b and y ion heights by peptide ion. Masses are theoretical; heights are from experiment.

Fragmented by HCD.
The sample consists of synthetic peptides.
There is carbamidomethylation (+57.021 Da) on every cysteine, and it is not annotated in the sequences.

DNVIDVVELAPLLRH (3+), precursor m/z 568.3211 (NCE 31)
156.08  10 (y1)
230.08  100 (b2)
312.18  6 (y2)
318.20  22 (y5++)
329.15  30 (b3)
353.72  3 (y6++)
410.26  2 (y7++)
425.26  5 (y3)
442.23  3 (b4)
474.78  5 (y8++)
524.32  12 (y9++)
573.85  8 (y10++)
631.37  22 (y11++)
635.40  100 (y5)
656.33  4 (b6)
687.91  24 (y12++)
706.44  43 (y6)
737.44  6 (y13++)
755.39  2 (b7)
819.52  25 (y7)
884.44  4 (b8)
948.56  27 (y8)
1047.63  10 (y9)
1146.70  1 (y10)
1261.73  2 (y11)

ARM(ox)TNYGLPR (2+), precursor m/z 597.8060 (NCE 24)
175.12  39 (y1)
228.15  24 (b2)
272.17  71 (y2)
375.18  13 (b3)
442.28  31 (y4)
484.24  22 (y8++)
562.29  18 (y9++)
719.38  27 (y6)
810.36  15 (b7)
820.43  25 (y7)
923.44  100 (b8)
967.47  40 (y8)

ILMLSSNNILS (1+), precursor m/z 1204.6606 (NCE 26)
227.18  6 (b2)
358.22  12 (b3)
471.30  8 (b4)
558.33  6 (b5)
645.36  3 (b6)
734.37  6 (y7)
759.41  8 (b7)
847.45  4 (y8)
873.45  53 (b8)
978.49  6 (y9)
986.53  100 (b9)
1099.62  22 (b10)

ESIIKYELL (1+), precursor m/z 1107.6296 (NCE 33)
217.08  24 (b2)
330.17  100 (b3)
443.25  27 (b4)
665.39  34 (y5)
734.41  51 (b6)
778.47  8 (y6)
863.45  39 (b7)
976.53  14 (b8)

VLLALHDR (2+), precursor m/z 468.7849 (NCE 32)
175.12  25 (y1)
213.16  53 (b2)
270.65  10 (y4++)
290.15  6 (y2)
306.17  14 (y5++)
326.24  9 (b3)
362.71  29 (y6++)
397.28  4 (b4)
419.25  11 (y7++)
427.20  25 (y3)
540.29  34 (y4)
611.33  76 (y5)
724.41  100 (y6)
837.49  13 (y7)

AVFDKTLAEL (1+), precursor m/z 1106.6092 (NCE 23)
171.11  2 (b2)
318.18  2 (b3)
433.21  8 (b4)
561.30  17 (b5)
662.35  25 (b6)
674.41  6 (y6)
775.43  49 (b7)
789.44  4 (y7)
846.47  86 (b8)
936.50  8 (y8)
975.51  100 (b9)

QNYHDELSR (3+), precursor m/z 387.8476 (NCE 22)
175.12  11 (y1)
188.12  6 (y3++)
243.11  3 (b2)
262.15  100 (y2)
310.16  3 (y5++)
329.63  2 (b5++)
375.24  52 (y3)
378.69  57 (y6++)
394.15  1 (b6++)
460.22  74 (y7++)
504.28  20 (y4)
517.24  33 (y8++)
619.30  40 (y5)
756.36  6 (y6)